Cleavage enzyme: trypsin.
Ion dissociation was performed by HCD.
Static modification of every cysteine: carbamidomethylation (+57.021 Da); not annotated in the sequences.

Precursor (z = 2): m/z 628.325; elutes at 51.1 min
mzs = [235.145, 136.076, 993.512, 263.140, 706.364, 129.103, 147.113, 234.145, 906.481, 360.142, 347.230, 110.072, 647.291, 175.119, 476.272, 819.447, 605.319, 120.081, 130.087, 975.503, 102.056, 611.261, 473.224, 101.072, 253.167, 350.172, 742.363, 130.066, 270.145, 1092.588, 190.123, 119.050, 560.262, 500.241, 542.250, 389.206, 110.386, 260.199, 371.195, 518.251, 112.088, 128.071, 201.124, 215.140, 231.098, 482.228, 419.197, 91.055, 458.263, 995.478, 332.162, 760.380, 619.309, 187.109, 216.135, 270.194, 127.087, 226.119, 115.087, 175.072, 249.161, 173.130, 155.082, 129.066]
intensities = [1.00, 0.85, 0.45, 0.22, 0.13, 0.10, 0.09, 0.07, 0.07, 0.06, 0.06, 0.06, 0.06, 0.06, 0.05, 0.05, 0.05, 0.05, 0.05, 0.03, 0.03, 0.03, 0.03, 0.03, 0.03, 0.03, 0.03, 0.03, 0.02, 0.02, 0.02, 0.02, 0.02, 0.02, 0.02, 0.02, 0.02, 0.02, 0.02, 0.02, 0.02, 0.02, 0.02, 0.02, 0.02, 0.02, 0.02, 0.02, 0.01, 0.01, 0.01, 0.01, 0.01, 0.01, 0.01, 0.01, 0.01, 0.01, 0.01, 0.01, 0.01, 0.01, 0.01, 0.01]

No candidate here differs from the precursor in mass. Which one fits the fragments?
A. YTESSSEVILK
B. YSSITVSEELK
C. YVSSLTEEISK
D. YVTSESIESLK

Answer: C

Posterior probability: 99%
Identified fragments:
immonium E 102.056
y1-18 129.103
y1-17 130.087
immonium Y 136.076
y1 147.113
int SL-28 173.130
int SS 175.072
int VS 187.109
int SL 201.124
int LT 215.140
y2-18 216.135
int TE 231.098
y2 234.145
a2 235.145
b2 263.140
b3-18 332.162
y3 347.230
b3 350.172
int TEE 360.142
int SSLT 389.206
b4-18 419.197
y4-18 458.263
int LTEE 473.224
y4 476.272
y5 605.319
y6 706.364
y7 819.447
y8 906.481
y9-18 975.503
y9 993.512
y10 1092.588